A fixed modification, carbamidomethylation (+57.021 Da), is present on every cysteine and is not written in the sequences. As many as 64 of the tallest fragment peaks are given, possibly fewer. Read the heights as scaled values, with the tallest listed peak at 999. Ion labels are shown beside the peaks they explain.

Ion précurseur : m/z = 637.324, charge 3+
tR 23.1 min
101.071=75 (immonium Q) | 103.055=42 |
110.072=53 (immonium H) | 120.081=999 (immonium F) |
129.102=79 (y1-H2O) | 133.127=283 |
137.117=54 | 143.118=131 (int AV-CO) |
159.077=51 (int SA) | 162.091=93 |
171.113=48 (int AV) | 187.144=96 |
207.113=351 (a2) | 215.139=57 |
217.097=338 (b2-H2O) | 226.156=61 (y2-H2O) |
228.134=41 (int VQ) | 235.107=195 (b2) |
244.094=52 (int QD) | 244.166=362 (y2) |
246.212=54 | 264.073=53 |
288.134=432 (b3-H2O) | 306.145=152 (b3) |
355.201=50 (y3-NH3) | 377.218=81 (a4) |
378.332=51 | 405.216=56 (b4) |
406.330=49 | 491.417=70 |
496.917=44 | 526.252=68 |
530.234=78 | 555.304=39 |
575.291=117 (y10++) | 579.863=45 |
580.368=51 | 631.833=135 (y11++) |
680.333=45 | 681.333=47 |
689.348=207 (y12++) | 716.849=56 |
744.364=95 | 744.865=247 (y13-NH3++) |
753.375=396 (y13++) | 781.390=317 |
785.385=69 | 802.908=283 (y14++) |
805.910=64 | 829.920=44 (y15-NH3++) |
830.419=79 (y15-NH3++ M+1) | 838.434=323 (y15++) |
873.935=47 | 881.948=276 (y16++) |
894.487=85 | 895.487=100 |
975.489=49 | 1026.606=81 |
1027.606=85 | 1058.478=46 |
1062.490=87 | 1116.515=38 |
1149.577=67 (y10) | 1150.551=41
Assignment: FSAVQDISSHSHNKQPK [99%]
Cleavages seen: 8 of 16; Protein: Abnormal spindle-like microcephaly-associated protein (ASPM, Q8IZT6); Protein positions: 472-488; Taxon: Homo sapiens; Measured neutral mass: 1908.950 Da; Stretches of unproven order: S8-Q15, P16-K17

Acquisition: Sampled organism(s): Homo sapiens. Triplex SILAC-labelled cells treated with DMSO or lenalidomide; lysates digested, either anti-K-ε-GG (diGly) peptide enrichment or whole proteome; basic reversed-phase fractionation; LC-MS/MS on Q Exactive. Experimental condition: extract: whole proteome; method: triplex SILAC (light/medium/heavy), basic reversed-phase fractionation, Q Exactive; silac mix: light DMSO, medium lenalidomide 1 uM, heavy lenalidomide 10 uM; fraction: 03. Digestion enzyme: trypsin. The peptide ions were fragmented by HCD.